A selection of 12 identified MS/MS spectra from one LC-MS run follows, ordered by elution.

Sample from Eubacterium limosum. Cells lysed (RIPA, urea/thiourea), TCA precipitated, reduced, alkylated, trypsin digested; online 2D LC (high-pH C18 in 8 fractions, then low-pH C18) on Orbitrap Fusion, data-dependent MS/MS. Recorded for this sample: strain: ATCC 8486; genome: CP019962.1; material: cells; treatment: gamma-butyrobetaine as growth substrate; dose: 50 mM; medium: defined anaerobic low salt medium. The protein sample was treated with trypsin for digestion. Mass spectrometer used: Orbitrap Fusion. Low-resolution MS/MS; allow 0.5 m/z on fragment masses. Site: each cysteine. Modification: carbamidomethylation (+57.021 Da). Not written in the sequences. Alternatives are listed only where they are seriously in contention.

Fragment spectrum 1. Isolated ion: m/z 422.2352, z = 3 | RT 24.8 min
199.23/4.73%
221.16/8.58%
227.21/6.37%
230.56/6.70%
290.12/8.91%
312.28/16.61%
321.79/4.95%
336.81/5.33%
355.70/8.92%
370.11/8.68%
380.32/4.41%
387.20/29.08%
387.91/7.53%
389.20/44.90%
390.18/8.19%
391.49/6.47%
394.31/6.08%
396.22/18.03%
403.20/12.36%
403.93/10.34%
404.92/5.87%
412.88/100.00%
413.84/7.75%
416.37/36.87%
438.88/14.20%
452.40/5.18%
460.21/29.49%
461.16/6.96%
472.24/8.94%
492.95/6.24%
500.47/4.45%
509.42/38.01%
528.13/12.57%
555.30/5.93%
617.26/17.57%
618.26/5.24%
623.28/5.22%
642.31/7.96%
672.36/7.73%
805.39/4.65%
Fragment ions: 389.20 (y3), 416.37 (p-H2O+++), 460.21 (y4), 312.28 (y5++), 438.88 (b8++ or y8-H2O++), 403.20 (b7++ or y7-H2O++), 355.70 (y6++), 290.12 (y2), 390.18 (y3 M+1), 642.31 (b6), 461.16 (y4 M+1), 230.56 (y4++), 555.30 (b5), 623.28 (y5), 321.79 (b6++), 805.39 (b7)
Top candidate: IKEALSYAVDR
P(correct): 99%
Could also be: none close
Precursor error: +1.2 ppm
Intensity explained: 40%
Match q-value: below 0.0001
Stretches of unproven order: I1-L5, D10-R11

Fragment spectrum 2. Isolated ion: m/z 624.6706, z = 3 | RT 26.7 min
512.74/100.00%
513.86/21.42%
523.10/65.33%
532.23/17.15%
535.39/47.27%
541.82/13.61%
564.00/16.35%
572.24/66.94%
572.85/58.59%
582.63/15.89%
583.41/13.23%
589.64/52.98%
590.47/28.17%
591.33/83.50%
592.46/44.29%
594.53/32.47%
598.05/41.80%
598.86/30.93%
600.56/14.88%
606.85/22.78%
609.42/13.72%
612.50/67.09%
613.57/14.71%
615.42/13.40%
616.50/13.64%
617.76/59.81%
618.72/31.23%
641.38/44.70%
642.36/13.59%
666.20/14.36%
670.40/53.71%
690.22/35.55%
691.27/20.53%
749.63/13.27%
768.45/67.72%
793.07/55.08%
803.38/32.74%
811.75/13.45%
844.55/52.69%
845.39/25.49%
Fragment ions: 591.33 (y7), 589.64 (y12++), 844.55 (y17++), 535.39 (b10++), 641.38 (b12++), 690.22 (y8), 803.38 (y9), 691.27 (y8 M+1), 532.23 (y11++)
Top candidate: LAGEKPVNIM(ox)LVGDSGAGK
P(correct): 90%
Could also be: none close
Precursor error: +4.1 ppm
Intensity explained: 27%
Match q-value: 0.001
Stretches of unproven order: L1-A2, G3-V7, I9-M10, G13-K19

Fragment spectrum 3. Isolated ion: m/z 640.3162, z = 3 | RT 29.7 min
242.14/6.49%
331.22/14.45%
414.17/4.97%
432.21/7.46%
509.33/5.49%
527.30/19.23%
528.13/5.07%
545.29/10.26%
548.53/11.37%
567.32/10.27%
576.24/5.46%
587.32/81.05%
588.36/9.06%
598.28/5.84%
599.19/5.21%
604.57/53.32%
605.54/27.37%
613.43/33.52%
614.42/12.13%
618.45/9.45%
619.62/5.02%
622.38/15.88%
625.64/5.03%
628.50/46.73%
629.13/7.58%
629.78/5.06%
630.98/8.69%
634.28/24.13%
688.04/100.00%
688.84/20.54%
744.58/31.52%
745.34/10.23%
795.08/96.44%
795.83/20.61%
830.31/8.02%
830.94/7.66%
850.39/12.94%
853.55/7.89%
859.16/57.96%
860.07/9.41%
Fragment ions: 688.04 (y12++), 795.08 (y14++), 859.16 (y16++), 744.58 (y13++), 634.28 (p-H2O+++), 527.30 (b6-H2O), 331.22 (b4), 545.29 (b6), 830.31 (y15++), 432.21 (b5), 242.14 (b3-H2O), 528.13 (b6-H2O M+1), 414.17 (b5-H2O)
Top candidate: DSGATIPITHFTCIGNSK
P(correct): 90%
Could also be: none close
Precursor error: +0.7 ppm
Intensity explained: 46%
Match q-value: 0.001
Stretches of unproven order: D1-S2, P7-K18

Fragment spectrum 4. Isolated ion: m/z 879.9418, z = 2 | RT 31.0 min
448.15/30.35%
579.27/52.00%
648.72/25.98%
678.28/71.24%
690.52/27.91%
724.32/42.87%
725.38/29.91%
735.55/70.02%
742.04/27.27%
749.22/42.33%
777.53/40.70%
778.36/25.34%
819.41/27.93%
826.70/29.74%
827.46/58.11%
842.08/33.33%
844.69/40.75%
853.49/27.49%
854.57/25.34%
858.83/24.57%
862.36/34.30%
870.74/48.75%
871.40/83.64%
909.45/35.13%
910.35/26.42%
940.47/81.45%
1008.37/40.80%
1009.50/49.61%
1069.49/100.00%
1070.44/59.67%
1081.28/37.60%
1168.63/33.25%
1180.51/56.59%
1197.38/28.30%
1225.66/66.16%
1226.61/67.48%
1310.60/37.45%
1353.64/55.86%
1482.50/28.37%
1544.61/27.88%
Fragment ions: 1069.49 (y9), 940.47 (y8), 678.28 (y6), 1225.66 (y11), 1070.44 (y9 M+1), 1180.51 (b10), 1353.64 (y12), 579.27 (y5), 870.74 (p-H2O++), 777.53 (y7), 1168.63 (y10), 1482.50 (y13), 819.41 (b7), 742.04 (y13++), 778.36 (y7 M+1)
Top candidate: YLEQGVEYVVTTETK
P(correct): 99%
Could also be: none close
Precursor error: -1.9 ppm
Intensity explained: 44%
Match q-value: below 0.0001
Stretches of unproven order: Y1-L2, T11-K15

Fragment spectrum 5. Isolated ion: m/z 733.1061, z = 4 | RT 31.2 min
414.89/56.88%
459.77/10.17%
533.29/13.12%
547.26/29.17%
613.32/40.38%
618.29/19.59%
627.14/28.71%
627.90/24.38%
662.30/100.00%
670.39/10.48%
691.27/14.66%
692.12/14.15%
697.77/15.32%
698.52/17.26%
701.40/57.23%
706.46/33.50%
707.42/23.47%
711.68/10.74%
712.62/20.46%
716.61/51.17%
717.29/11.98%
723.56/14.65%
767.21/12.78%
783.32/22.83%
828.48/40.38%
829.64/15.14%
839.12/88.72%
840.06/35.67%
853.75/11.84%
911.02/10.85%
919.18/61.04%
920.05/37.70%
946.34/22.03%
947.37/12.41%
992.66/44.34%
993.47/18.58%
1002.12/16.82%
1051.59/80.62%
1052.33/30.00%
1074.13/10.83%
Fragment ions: 662.30 (y20+++), 839.12 (y18++), 1051.59 (b20++), 919.18 (y19++), 701.40 (b20+++), 414.89 (y8++), 716.61 (y21+++), 992.66 (y20++), 613.32 (b5 or y19+++), 828.48 (y8), 547.26 (b9++), 627.14 (b10++), 783.32 (b7), 946.34 (b8), 618.29 (y6), 1002.12 (b19++), 829.64 (y8 M+1), 723.56 (y15++), 947.37 (b8 M+1), 1074.13 (y21++)
Top candidate: ADHCEGLYFCGSSVHPGAGVPIVLTSAK
P(correct): 90%
Could also be: none close
Precursor error: +1.9 ppm
Intensity explained: 68%
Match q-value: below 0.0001
Stretches of unproven order: A1-L7, G11-S13, V14-G19, P21-I22, V23-K28

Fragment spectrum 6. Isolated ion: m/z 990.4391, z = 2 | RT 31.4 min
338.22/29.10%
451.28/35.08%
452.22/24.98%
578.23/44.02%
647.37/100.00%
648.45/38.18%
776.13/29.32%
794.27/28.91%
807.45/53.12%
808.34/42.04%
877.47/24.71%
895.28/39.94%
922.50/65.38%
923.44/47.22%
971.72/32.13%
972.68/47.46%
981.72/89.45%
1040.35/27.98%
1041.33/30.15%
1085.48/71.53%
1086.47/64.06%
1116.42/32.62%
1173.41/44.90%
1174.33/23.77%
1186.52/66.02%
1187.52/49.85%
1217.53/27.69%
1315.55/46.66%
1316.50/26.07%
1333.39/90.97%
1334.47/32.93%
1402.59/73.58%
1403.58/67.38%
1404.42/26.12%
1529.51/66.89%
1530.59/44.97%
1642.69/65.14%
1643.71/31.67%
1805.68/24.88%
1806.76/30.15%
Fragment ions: 647.37 (y5), 1333.39 (b11), 981.72 (p-H2O++), 1402.59 (y11), 1085.48 (y8), 1403.58 (y11 M+1), 1529.51 (b13), 1186.52 (y9), 922.50 (y7), 1642.69 (b14), 807.45 (y6), 1187.52 (y9 M+1), 923.44 (y7 M+1), 1315.55 (y10), 1530.59 (b13 M+1), 1173.41 (b10), 578.23 (b5), 895.28 (b8), 648.45 (y5 M+1), 451.28 (y3), 1334.47 (b11 M+1), 1643.71 (b14 M+1), 1806.76 (b15 M+1), 776.13 (b7-H2O), 338.22 (y2), 794.27 (b7), 1040.35 (b9-H2O), 1316.50 (y10 M+1), 1805.68 (b15), 877.47 (b8-H2O), 1174.33 (b10 M+1)
Top candidate: DAYEVSETYDCPVLYR
P(correct): 99%
Could also be: none close
Precursor error: +0.9 ppm
Intensity explained: 82%
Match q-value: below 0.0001
Stretches of unproven order: D1-V5, P12-V13

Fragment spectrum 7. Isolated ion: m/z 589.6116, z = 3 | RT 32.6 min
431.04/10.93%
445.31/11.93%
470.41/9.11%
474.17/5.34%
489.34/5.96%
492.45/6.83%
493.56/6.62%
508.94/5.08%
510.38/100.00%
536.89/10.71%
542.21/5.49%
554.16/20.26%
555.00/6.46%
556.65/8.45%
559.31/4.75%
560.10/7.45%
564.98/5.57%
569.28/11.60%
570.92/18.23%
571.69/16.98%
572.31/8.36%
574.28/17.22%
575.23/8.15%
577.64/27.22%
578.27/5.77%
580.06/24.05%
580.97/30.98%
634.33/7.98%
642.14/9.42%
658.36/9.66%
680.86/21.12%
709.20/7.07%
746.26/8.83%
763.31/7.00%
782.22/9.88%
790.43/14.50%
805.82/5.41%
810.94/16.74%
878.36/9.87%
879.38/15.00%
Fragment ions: 554.16 (y9++), 574.28 (b5), 790.43 (b7), 445.31 (b8++), 878.36 (y7), 746.26 (b13++ or y6-NH3), 575.23 (b5 M+1), 634.33 (y5), 763.31 (y6), 489.34 (y8++)
Top candidate: M(ox)LEALSEVDENLMEK
P(correct): 90%
Could also be: none close
Precursor error: +0.9 ppm
Intensity explained: 21%
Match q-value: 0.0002
Stretches of unproven order: M1-L5, N11-K15

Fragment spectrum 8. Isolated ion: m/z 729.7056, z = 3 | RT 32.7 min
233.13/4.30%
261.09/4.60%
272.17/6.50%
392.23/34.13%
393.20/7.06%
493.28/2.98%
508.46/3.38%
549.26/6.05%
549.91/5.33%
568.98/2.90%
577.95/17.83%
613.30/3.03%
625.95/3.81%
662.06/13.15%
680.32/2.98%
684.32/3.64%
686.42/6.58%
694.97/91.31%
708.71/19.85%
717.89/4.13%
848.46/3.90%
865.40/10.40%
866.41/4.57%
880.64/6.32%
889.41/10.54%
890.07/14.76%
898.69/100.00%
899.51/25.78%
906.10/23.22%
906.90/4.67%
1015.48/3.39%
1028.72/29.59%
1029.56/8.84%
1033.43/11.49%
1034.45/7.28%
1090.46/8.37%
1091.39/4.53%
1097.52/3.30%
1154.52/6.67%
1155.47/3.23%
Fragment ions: 898.69 (b19++), 392.23 (y3), 1028.72 (b21++), 577.95 (b12++), 662.06 (b14++), 1033.43 (y10), 889.41 (b19-H2O++), 865.40 (y8), 1090.46 (y11), 1034.45 (y10 M+1), 393.20 (y3 M+1), 1154.52 (b12), 549.26 (b11++), 866.41 (y8 M+1), 1091.39 (y11 M+1), 1015.48 (y10-H2O), 1097.52 (b11), 1155.47 (b12 M+1)
Top candidate: EVGKPALEAMAGPAPSSTTPYI
P(correct): 90%
Could also be: none close
Precursor error: +0.9 ppm
Intensity explained: 53%
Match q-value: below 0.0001
Stretches of unproven order: E1-A11, P13-A14, P15-T19, P20-Y21

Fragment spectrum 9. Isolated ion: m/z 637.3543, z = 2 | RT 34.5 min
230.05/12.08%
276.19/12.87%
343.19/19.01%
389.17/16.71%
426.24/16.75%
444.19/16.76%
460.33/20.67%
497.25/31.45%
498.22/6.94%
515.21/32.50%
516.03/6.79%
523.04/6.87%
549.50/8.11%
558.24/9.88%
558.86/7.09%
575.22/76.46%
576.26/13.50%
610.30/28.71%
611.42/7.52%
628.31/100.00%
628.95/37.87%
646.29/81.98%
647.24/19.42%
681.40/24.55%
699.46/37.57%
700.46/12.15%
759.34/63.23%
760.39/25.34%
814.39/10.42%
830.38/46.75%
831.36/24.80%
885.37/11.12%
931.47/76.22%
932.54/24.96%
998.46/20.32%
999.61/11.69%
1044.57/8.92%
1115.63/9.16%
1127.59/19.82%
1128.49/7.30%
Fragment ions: 646.29 (y6), 575.22 (y5), 931.47 (y9), 759.34 (y7), 830.38 (y8), 699.46 (b8), 515.21 (b6), 497.25 (b6-H2O), 610.30 (b7-H2O), 760.39 (y7 M+1), 932.54 (y9 M+1), 831.36 (y8 M+1), 681.40 (b8-H2O), 460.33 (y4), 998.46 (b11), 1127.59 (b12), 647.24 (y6 M+1), 343.19 (b4), 444.19 (b5), 426.24 (b5-H2O), 389.17 (y3), 576.26 (y5 M+1), 276.19 (y2), 700.46 (b8 M+1), 230.05 (b3), 999.61 (b11 M+1), 885.37 (b10), 814.39 (b9), 558.24 (y5-NH3 or y11++), 1115.63 (y11), 1044.57 (y10), 549.50 (y11-H2O++), 611.42 (b7-H2O M+1), 1128.49 (b12 M+1), 523.04 (y10++), 516.03 (b6 M+1)
Top candidate: SAALTAIADALEK
P(correct): 99%
Could also be: none close
Precursor error: +1.2 ppm
Intensity explained: 85%
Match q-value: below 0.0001
Stretches of unproven order: S1-A2

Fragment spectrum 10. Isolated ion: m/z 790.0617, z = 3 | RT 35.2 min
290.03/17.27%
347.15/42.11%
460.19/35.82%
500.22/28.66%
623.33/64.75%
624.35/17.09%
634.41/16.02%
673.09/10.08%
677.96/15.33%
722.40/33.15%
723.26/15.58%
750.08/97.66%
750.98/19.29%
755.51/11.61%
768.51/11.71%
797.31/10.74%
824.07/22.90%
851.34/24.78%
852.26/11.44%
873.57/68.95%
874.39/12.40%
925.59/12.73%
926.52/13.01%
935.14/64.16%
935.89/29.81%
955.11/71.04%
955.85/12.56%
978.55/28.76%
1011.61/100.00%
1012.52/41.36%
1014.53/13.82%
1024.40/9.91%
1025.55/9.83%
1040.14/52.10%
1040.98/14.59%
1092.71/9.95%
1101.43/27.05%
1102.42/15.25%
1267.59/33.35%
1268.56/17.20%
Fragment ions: 1011.61 (b19++), 955.11 (b18++), 873.57 (b17++), 623.33 (y5), 935.14 (y17++), 1040.14 (b20++), 347.15 (y3), 460.19 (y4), 1267.59 (b13), 722.40 (y6 or y13++), 978.55 (y18++), 500.22 (b5), 1101.43 (y9), 851.34 (y7), 824.07 (b16++), 290.03 (y2), 1268.56 (b13 M+1), 624.35 (y5 M+1), 634.41 (b13++), 677.96 (b14++), 1102.42 (y9 M+1), 1014.53 (y8), 852.26 (y7 M+1), 797.31 (b8), 673.09 (y12++), 1092.71 (y20++), 1024.40 (b10)
Top candidate: ALDLSPAEQVSGVSYEVYIGDR
P(correct): 99%
Could also be: none close
Precursor error: +1.6 ppm
Intensity explained: 74%
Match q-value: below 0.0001
Stretches of unproven order: A1-L2, D3-L4, P6-E8, Q9-V10, S11-V13, D21-R22

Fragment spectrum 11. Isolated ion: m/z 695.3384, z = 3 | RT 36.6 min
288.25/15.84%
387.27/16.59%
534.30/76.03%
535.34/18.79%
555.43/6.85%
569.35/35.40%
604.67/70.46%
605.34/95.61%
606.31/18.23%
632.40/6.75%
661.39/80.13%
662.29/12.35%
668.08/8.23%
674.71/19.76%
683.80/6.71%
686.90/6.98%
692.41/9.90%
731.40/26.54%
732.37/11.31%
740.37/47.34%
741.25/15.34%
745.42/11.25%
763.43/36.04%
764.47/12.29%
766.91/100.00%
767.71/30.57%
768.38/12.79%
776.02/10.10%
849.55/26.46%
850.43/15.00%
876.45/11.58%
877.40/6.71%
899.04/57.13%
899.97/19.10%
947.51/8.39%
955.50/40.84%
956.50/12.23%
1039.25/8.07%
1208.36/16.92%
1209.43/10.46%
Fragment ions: 766.91 (b14-H2O++), 605.34 (y5), 661.39 (b11++), 534.30 (y4), 604.67 (b10++), 899.04 (b16++), 740.37 (b13++), 955.50 (b17++), 763.43 (y7), 569.35 (b9++), 731.40 (b13-H2O++), 849.55 (b15++), 535.34 (y4 M+1), 606.31 (y5 M+1), 1208.36 (b10), 387.27 (y3), 288.25 (y2), 764.47 (y7 M+1), 876.45 (y8), 745.42 (y7-H2O), 1209.43 (b10 M+1), 776.02 (b14++), 692.41 (y6), 947.51 (y9), 877.40 (y8 M+1)
Top candidate: IACCEQM(ox)EVALASAFVLR
P(correct): 99%
Could also be: none close
Precursor error: +1.6 ppm
Intensity explained: 82%
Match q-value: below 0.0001
Stretches of unproven order: I1-V9

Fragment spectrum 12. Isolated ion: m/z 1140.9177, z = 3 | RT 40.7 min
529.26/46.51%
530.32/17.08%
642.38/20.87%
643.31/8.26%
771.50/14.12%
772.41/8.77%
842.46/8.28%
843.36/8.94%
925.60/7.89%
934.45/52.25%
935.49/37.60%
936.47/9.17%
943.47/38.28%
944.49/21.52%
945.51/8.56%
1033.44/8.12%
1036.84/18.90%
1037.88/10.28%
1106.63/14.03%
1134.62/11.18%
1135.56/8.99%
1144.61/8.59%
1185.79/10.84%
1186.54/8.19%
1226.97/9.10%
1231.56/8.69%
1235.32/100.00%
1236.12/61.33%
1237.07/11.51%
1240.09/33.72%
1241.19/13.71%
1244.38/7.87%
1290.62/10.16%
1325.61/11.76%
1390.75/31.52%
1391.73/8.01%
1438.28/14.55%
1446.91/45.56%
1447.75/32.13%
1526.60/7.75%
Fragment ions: 1235.32 (b25-H2O++), 934.45 (y8), 529.26 (y5), 1446.91 (b28++), 943.47 (b10), 935.49 (y8 M+1), 1240.09 (y23++), 944.49 (b10 M+1), 642.38 (y6), 530.32 (y5 M+1), 771.50 (y7), 1325.61 (b26++), 1134.62 (y10), 1185.79 (b24-H2O++), 1290.62 (y24++), 1135.56 (y10 M+1), 772.41 (y7 M+1), 842.46 (b9), 643.31 (y6 M+1), 1033.44 (y9), 925.60 (b10-H2O), 1244.38 (b25++)
Top candidate: MVALGAGELTPGNFAENITTEGITVYELPVGTR
P(correct): 90%
Could also be: none close
Precursor error: +0.9 ppm
Intensity explained: 65%
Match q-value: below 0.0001
Stretches of unproven order: M1-L9, P11-I23, P29-R33